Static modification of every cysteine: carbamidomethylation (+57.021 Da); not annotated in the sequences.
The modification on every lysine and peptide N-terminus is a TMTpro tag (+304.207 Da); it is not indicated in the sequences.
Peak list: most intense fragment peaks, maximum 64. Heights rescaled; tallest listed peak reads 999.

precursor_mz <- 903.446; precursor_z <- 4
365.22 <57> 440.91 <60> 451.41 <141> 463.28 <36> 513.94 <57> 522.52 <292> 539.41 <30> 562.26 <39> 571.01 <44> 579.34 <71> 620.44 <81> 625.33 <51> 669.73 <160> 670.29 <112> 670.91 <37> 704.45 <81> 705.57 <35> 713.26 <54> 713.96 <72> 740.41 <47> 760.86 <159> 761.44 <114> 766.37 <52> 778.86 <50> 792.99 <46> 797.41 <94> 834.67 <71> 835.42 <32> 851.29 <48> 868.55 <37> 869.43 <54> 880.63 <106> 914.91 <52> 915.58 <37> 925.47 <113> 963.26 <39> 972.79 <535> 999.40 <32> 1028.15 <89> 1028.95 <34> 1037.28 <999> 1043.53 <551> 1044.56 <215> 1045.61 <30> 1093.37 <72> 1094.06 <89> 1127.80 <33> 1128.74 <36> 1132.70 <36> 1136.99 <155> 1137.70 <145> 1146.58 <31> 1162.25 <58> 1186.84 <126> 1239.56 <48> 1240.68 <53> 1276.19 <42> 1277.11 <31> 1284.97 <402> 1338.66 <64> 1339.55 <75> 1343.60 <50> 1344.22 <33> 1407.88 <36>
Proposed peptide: SFVQNYPVVSIEDPFDQDDWGAW[+31.9898]QK
Probability correct: 0.90
Formula: C153[13C]14H238N34[15N]4O51
Calculated mass: 3609.7549 Da
Explained intensity: 65%
Taxon: Mus musculus
What each peak is: 451.41 is y1 | 463.28 is y5^2 | 522.52 is b6^2 | 539.41 is b2 | 579.34 is y2 | 620.44 is b3-H2O or b8^2 | 766.37 is b4 | 792.99 is y10^2 | 797.41 is y3 | 868.55 is y4 | 880.63 is b5 | 914.91 is y12^2 | 925.47 is y5 | 972.79 is y13^2 | 1028.15 is y14-H2O^2 | 1037.28 is y14^2 | 1043.53 is b6 | 1044.56 is b6 isotope | 1136.99 is y16^2 | 1186.84 is y17^2 | 1239.56 is b8 | 1284.97 is y19^2 | 1338.66 is b9 | 1343.60 is b20^2

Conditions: Source organism: Mus musculus. The sample: material: retina; mixed conditions: nine mouse strains at 4, 12 and 18 months, both sexes, plus pooled carrier channel. Enzyme: trypsin. For these measurements the instrument was Orbitrap Eclipse and fragmentation was done by CID. Fragments were measured at unit resolution, so match them within 0.5 m/z.